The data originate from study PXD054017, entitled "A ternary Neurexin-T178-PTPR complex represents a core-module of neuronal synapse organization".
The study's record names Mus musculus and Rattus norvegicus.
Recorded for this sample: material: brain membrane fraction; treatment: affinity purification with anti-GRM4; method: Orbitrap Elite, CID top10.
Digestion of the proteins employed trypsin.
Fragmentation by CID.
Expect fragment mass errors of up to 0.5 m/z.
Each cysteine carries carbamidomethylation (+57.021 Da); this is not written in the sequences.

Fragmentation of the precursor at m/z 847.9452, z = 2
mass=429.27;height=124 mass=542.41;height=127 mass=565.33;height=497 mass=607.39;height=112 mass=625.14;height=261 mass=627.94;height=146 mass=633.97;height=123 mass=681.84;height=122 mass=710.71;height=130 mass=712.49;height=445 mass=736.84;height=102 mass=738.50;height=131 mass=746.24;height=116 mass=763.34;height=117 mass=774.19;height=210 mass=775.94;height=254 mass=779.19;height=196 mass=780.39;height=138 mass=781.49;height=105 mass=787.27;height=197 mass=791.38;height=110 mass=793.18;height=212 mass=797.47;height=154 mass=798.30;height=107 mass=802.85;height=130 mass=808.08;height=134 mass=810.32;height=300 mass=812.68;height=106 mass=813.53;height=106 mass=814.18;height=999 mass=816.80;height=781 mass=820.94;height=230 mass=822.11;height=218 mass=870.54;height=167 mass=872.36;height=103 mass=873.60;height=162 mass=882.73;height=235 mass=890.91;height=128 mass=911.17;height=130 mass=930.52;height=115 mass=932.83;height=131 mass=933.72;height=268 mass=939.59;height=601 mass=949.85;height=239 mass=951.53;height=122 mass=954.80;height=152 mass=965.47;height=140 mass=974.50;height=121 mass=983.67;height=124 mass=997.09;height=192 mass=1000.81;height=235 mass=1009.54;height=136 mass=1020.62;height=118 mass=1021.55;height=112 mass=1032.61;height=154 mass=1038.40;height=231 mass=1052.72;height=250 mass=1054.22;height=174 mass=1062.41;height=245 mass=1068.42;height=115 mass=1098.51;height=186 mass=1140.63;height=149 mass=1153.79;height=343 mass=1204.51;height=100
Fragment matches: 939.59 (y(9)), 565.33 (y(5)), 712.49 (y(6)), 1153.79 (y(11)), 1052.72 (y(10)), 882.73 (y(8)), 870.54 (b(9)), 738.50 (b(7)-H2O), 542.41 (b(5)), 429.27 (b(4)), 983.67 (b(10)), 633.97 (y(12)++), 813.53 (b(8))
Rank 1: [Formyl]-IDGDITLGGLFPVHGR
Conf.: about even
Observed mass: 1693.876 Da